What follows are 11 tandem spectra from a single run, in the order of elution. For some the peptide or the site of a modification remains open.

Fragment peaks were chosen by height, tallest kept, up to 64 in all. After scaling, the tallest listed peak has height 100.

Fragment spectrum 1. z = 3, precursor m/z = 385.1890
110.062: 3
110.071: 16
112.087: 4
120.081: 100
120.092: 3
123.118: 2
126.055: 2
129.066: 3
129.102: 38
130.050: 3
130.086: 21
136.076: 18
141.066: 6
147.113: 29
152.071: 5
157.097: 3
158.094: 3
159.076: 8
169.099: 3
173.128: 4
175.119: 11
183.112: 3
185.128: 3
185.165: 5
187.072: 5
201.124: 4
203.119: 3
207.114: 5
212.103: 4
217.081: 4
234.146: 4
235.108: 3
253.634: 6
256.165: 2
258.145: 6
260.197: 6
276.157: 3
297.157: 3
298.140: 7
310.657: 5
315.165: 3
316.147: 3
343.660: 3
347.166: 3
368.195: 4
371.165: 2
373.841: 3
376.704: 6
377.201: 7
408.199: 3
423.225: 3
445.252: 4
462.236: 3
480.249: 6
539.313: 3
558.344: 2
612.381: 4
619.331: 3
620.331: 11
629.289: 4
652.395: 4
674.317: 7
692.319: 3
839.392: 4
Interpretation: KGEFET[Dehydrated]GFEK (0.65) or KGEFE[Dehydrated]TGFEK (0.25)
The peaks do not settle the modification site.
Assignments, taking the likeliest candidate: imm F (120.081), y1-H2O+ (129.102), y1+ (147.113), y1-NH3+ (130.086), int. GE-CO (159.076), b6+ (674.317), b3-NH3+ (298.140), y4+ (480.249), y2-H2O+ (258.145), int. T[Dehydrated]G (141.066), int. GE (187.072), y7+ (839.392), y3+ (423.225), y6+ (692.319), b3+ (315.165), y2+ (276.157), b4+ (462.236), b2-NH3+ (169.099), b3-H2O+ (297.157)

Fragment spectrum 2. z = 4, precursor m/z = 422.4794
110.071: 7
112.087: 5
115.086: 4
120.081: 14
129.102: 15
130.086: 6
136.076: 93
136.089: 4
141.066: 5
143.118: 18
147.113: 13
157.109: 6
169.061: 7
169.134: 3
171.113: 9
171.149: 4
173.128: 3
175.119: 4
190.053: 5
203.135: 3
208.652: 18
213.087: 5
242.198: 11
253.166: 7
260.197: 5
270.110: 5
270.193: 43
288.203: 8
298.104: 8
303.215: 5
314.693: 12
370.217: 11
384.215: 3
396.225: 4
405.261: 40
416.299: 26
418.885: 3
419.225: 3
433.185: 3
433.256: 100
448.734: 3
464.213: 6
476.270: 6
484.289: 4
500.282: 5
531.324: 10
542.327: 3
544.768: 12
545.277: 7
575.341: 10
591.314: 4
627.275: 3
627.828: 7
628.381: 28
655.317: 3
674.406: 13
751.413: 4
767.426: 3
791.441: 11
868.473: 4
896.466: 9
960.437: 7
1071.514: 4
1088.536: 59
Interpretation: RLYPPS[Dehydrated]AEYPDLRK (0.80) or RLYPPSAE[Dehydrated]YPDLRK (0.05)
The peaks do not settle the modification site.
Assignments, taking the likeliest candidate: b3+ (433.256), imm Y (136.076), b2+ (270.193), a3+ (405.261), y5+ (628.381), y3+ (416.299), y3++ (208.652), y1-H2O+ (129.102), y1+ (147.113), y5++ (314.693), y6+ (791.441), a2+ (242.198), y4+ (531.324), b8+ (896.466), y11++ (627.828), b2-NH3+ (253.166), int. PPS[Dehydrated]AE (464.213), y1-NH3+ (130.086), int. S[Dehydrated]A (141.066), imm R-NH3 (112.087), int. S[Dehydrated]AE (270.110), int. PD (213.087), y2+ (303.215), y6++ (396.225), a8+ (868.473), int. PPS[Dehydrated]AEY (627.275), b8++ (448.734), b7+ (767.426), y11+++ (418.885), b7++ (384.215)

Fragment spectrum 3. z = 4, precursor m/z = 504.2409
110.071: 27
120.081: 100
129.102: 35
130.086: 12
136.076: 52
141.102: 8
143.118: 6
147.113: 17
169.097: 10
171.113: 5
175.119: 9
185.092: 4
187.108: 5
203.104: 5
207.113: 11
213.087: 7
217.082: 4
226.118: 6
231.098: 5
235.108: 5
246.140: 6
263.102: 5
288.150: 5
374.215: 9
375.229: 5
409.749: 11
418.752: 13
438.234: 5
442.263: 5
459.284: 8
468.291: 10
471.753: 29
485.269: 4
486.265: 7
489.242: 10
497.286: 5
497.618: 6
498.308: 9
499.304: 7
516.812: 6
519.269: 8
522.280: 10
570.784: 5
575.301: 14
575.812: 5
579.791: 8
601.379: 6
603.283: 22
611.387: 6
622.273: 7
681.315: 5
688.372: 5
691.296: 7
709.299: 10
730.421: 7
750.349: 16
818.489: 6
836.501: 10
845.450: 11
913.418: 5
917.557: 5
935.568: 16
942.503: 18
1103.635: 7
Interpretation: GRGTFCSFDTPDEAIRNK (0.99)
Bond coverage: 10 of 17 | Order not shown by the fragments: G1-F5, A14-N17
Assignments: imm F (120.081), y1-H2O+ (129.102), y8++ (471.753), y8+ (942.503), y1+ (147.113), y1-NH3+ (130.086), y7+ (845.450), b7+ (709.299), y9++ (522.280), b5+ (519.269), y10++ (579.791), b7-H2O+ (691.296), y6+ (730.421), b6+ (622.273), y5+ (601.379), y10-H2O++ (570.784), a7+ (681.315)

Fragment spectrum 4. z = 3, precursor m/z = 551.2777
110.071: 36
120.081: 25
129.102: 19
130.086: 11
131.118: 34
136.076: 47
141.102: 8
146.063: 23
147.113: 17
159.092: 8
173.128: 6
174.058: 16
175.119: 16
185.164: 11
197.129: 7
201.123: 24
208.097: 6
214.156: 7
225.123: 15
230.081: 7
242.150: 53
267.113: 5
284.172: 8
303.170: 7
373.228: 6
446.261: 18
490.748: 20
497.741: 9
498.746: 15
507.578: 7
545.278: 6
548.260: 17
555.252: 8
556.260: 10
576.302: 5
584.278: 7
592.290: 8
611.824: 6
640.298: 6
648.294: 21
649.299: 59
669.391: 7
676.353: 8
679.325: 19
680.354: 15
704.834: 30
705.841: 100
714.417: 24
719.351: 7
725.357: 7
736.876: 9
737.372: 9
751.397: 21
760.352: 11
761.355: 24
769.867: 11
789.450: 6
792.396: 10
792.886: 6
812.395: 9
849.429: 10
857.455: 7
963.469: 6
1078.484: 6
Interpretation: LQIW[Oxidation]DTAGQERYR (0.50) or LQLW[Oxidation]DTAGQERYR (0.20)
These differ only by I and L, which have the same mass.
Assignments, taking the likeliest candidate: y11++ (705.841), y10++ (649.299), b2+ (242.150), imm Y (136.076), y12-NH3++ (761.355), y8++ (490.748), y9++ (548.260), y1+ (175.119), b2-NH3+ (225.123), y12++ (769.867), imm W (159.092), a2+ (214.156), precursor-H2O+++ (545.278), y8-NH3+ (963.469), y9-NH3+ (1078.484), y10-H2O++ (640.298)

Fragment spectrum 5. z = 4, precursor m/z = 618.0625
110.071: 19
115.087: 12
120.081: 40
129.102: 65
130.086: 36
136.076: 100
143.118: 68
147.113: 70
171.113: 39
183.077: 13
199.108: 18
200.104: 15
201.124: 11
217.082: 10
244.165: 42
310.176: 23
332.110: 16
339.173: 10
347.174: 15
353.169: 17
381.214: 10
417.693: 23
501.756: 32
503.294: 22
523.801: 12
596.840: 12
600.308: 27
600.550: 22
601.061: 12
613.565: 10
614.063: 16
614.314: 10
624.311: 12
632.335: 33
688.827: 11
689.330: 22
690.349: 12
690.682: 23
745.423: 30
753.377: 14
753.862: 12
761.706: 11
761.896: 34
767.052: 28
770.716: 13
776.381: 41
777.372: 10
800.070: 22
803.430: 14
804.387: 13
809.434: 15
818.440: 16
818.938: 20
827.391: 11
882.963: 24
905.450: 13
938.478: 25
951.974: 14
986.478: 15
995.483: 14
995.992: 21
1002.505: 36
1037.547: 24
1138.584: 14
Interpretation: AVT[Dehydrated]EQGHELSNEERNLLSVAYK (0.60) or AVTE[Dehydrated]QGHELSNEERNLLSVAYK (0.25)
The peaks do not settle the modification site.
Assignments, taking the likeliest candidate: imm Y (136.076), y1+ (147.113), a2+ (143.118), y1-H2O+ (129.102), b2+ (171.113), y1-NH3+ (130.086), y13++ (761.896), y20+++ (767.052), y21++++ (600.308), y15++ (882.963), y2+ (310.176), b8++ (417.693), y21+++ (800.070), b18++ isotope (995.992), y14++ isotope (818.938), imm H (110.071), b7++ (353.169), y14++ (818.440), y14-H2O++ (809.434), b18-H2O++ (986.478), b18++ (995.483), y13-NH3++ (753.377), b17++ (951.974), y9-NH3++ (523.801), y10++ (596.840), int. LS (201.124), y3+ (381.214), precursor-H2O++++ (613.565)

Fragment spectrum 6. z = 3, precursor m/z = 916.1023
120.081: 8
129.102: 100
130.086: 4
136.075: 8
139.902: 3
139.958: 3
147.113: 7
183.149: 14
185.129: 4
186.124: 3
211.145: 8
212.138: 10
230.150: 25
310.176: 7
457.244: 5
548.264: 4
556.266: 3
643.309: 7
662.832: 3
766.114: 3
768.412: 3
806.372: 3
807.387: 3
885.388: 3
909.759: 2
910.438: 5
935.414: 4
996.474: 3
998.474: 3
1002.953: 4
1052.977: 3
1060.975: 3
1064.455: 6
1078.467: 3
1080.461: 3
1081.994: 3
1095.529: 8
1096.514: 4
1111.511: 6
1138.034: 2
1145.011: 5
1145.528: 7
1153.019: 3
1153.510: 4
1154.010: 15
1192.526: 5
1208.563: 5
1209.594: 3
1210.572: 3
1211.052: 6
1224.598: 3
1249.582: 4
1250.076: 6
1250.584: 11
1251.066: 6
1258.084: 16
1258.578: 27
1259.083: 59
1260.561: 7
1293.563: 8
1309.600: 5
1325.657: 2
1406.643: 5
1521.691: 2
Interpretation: TKPIW[Oxidation]TRNPDDITQEEYGEFYK (0.55) or TKPIWTRNP[Oxidation]DDITQEEYGEFYK (0.15)
The peaks do not settle the modification site.
Assignments, taking the likeliest candidate: y1-H2O+ (129.102), y20++ (1259.083), b2+ (230.150), y18++ (1154.010), int. PI-CO (183.149), y20-H2O++ isotope (1250.584), b2-H2O+ (212.138), int. PI (211.145), imm Y (136.075), y10+ (1293.563), imm F (120.081), y1+ (147.113), y2+ (310.176), b19++ (1145.528), y5+ (643.309), y20-H2O++ (1250.076), y8+ (1064.455), y18-H2O++ (1145.011), y3+ (457.244), y9+ (1192.526), y11+ (1406.643), y7+ (935.414), y1-NH3+ (130.086), y17++ (1052.977), y6+ (806.372)

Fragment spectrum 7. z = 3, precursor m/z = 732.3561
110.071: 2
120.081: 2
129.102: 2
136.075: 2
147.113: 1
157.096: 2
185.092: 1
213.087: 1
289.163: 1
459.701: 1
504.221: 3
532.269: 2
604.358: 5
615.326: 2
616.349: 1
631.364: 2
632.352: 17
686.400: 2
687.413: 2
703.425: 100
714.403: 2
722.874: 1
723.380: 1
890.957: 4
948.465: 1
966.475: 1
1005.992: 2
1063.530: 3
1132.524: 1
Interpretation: SPDDPSRYITPDQ[Deamidated]LADLYK (0.60)
Assignments: y15++ (890.957), y9+ (1063.530), y1-H2O+ (129.102), imm Y (136.075), y9++ (532.269), a2+ (157.096), y17++ (1005.992), y16++ (948.465), b10+ (1132.524), y1+ (147.113), y8+ (966.475), b2+ (185.092), b8++ (459.701)

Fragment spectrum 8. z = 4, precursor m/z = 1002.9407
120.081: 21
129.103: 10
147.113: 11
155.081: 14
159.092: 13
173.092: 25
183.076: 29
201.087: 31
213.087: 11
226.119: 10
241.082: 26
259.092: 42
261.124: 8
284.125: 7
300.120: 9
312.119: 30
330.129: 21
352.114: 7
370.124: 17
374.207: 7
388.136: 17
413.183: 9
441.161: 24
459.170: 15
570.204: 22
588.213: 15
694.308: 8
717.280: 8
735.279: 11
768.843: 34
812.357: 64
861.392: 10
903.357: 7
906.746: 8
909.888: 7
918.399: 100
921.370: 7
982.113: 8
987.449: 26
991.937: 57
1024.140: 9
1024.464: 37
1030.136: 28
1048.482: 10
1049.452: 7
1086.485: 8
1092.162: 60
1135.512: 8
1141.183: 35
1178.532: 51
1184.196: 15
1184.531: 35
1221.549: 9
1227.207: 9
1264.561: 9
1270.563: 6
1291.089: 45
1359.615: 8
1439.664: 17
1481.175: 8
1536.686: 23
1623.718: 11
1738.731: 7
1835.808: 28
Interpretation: EAEEEFWQNQHPQPYIFPDSPGGTSFERYECYK (0.99)
Bond coverage: 19 of 32 | Order not shown by the fragments: E1-A2, N9-Q10, P12-Q13, P14-Y15, P21-E27, R28-E30, C31-Y32
Assignments: y16++ (918.399), y14++ (812.357), y27+++ (1092.162), y17++ (991.937), y20++ (1178.532), y22++ (1291.089), int. EE (259.092), b19-H2O++ (1184.531), y28+++ (1141.183), y13++ (768.843), b2+ (201.087), b3-H2O+ (312.119), b2-H2O+ (183.076), y26+++ (1030.136), y16+ (1835.808), y25+++ (987.449), int. EE-H2O (241.082), a2+ (173.092), b4-H2O+ (441.161), y13+ (1536.686), b5-H2O+ (570.204), imm F (120.081), b3+ (330.129), int. EEE (388.136), int. EEE-H2O (370.124), b5+ (588.213), b4+ (459.170), y29+++ (1184.196), int. PG (155.081), imm W (159.092), int. PD (213.087), y1+ (147.113), y14+ (1623.718), b6+ (735.279), int. PQ (226.119), y6+ (861.392), y18++ (1048.482), y1-H2O+ (129.103), y30+++ (1227.207), int. PDS (300.120), y3+ (413.183), b6-H2O+ (717.280), y23+++ (906.746), int. PY (261.124), y23++ (1359.615), y15+ (1738.731), b7-H2O+ (903.357), int. PYI (374.207), y16-NH3++ (909.888), b7+ (921.370)

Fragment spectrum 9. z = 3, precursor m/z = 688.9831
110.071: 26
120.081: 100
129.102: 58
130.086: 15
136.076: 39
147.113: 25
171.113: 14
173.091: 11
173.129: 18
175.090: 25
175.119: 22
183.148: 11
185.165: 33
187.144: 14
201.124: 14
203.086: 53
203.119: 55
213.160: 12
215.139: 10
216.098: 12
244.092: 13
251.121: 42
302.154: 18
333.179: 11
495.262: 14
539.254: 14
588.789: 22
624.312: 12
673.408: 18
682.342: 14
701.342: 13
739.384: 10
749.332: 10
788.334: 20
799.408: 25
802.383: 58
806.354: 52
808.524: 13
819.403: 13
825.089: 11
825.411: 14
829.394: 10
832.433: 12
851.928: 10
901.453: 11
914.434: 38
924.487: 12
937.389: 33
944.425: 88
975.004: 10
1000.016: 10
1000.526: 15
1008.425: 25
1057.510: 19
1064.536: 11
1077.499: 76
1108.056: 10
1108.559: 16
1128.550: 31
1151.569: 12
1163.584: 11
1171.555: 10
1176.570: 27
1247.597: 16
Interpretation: [Carbamyl]-LC[Carbamidomethyl]RVEQDLAMGTDAEGEK (0.70)
Assignments: b7+ (944.425), a1+ (129.102), y8+ (806.354), y9+ (937.389), b9+ (1128.550), y10+ (1008.425), y1+ (147.113), y8-H2O+ (788.334), b8+ (1057.510), y1-NH3+ (130.086), b5+ (701.342), y3+ (333.179), b6+ (829.394), y7+ (749.332)

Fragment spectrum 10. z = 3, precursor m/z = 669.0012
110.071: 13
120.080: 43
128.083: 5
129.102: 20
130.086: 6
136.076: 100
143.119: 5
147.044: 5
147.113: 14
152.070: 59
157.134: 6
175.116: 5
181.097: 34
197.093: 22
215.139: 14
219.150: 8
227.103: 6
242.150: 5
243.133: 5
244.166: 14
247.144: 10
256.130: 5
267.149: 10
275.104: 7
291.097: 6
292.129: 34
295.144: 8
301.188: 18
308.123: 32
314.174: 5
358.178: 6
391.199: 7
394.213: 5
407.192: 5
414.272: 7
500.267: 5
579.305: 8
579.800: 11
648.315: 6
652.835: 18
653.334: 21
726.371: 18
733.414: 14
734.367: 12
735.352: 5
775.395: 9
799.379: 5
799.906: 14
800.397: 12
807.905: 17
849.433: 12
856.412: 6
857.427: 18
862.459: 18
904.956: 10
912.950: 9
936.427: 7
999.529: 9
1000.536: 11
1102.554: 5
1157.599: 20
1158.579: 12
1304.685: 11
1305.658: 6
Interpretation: none found

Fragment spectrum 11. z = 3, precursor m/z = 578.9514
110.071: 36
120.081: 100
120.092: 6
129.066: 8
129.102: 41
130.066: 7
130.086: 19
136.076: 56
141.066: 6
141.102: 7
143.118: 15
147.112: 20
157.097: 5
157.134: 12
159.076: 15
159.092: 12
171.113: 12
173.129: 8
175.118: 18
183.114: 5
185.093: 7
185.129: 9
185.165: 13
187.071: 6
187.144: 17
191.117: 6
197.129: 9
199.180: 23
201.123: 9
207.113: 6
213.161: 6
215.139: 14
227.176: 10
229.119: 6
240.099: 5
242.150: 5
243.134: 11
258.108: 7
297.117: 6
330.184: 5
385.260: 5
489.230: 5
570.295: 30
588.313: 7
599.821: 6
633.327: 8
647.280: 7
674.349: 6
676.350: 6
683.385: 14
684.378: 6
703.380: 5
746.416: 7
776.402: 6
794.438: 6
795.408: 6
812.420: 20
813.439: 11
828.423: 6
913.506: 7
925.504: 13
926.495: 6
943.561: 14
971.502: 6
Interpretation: DAFQNAYLELGGLGE[Dehydrated]R (0.35)
Assignments: imm F (120.081), imm Y (136.076), y6+ (570.295), y8+ (812.420), y1+ (175.118), a2+ (159.076), y7+ (683.385), y9+ (925.504), b6+ (647.280), y8-NH3+ (795.408), b2+ (187.071)

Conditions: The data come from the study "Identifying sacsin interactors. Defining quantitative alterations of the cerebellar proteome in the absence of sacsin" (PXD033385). The study's record names Homo sapiens and Mus musculus. Sample conditions: strain: C57BL/6; material: cerebellum; genotype: wild type; extract: whole tissue lysate (8 M urea); method: Orbitrap Exploris 480. Proteins were subjected to digestion with trypsin. Fragmentation type: HCD.